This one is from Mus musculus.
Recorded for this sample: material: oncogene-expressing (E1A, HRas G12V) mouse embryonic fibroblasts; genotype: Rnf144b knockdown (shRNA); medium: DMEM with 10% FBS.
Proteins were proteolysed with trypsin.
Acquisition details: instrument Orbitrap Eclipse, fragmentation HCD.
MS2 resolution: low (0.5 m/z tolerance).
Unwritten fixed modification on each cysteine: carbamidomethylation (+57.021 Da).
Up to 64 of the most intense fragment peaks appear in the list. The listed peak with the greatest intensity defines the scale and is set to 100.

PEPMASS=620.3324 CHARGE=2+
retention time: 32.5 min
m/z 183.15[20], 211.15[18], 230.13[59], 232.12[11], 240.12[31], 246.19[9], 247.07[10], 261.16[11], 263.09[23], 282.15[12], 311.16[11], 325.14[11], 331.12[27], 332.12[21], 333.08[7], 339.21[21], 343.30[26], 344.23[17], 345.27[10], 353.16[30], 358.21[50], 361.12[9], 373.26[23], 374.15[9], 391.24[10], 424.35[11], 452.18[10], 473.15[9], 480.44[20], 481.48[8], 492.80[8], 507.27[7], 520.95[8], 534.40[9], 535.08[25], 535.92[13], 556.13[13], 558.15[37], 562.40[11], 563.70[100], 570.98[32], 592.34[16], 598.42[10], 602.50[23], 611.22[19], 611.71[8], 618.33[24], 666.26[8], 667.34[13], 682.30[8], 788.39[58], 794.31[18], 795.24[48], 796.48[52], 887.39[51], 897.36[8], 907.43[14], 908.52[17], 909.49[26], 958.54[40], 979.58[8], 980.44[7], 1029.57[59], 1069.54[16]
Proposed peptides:
  LPAAVTEPEANK (almost certain)
PTMs: none
Calculated monoisotopic mass: 1238.6507 Da
Mass error: -0.3 ppm
Explained intensity: 38%
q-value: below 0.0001
Protein match: Katanin p60 ATPase-containing subunit A1 (Katna1, Q9WV86)
Residues: 170-181
Order taken from the database: T6-E7, P8-E9, N11-K12
Peaks accounted for:
m/z 183.15[20] <a2>, 211.15[18] <b2>, 230.13[59] <n/a>, 232.12[11] <n/a>, 240.12[31] <n/a>, 246.19[9] <n/a>, 247.07[10] <n/a>, 261.16[11] <y2>, 263.09[23] <n/a>, 282.15[12] <b3>, 311.16[11] <n/a>, 325.14[11] <a4>, 331.12[27] <n/a>, 332.12[21] <n/a>, 333.08[7] <n/a>, 339.21[21] <n/a>, 343.30[26] <n/a>, 344.23[17] <n/a>, 345.27[10] <n/a>, 353.16[30] <b4>, 358.21[50] <n/a>, 361.12[9] <n/a>, 373.26[23] <n/a>, 374.15[9] <n/a>, 391.24[10] <n/a>, 424.35[11] <a5>, 452.18[10] <b5>, 473.15[9] <n/a>, 480.44[20] <n/a>, 481.48[8] <n/a>, 492.80[8] <n/a>, 507.27[7] <n/a>, 520.95[8] <n/a>, 534.40[9] <n/a>, 535.08[25] <n/a>, 535.92[13] <n/a>, 556.13[13] <n/a>, 558.15[37] <y5>, 562.40[11] <n/a>, 563.70[100] <y11^2>, 570.98[32] <n/a>, 592.34[16] <n/a>, 598.42[10] <n/a>, 602.50[23] <n/a>, 611.22[19] <prec-H2O^2>, 611.71[8] <n/a>, 618.33[24] <n/a>, 666.26[8] <n/a>, 667.34[13] <n/a>, 682.30[8] <b7>, 788.39[58] <y7>, 794.31[18] <n/a>, 795.24[48] <n/a>, 796.48[52] <n/a>, 887.39[51] <y8>, 897.36[8] <n/a>, 907.43[14] <n/a>, 908.52[17] <b9>, 909.49[26] <n/a>, 958.54[40] <y9>, 979.58[8] <b10>, 980.44[7] <n/a>, 1029.57[59] <y10>, 1069.54[16] <n/a>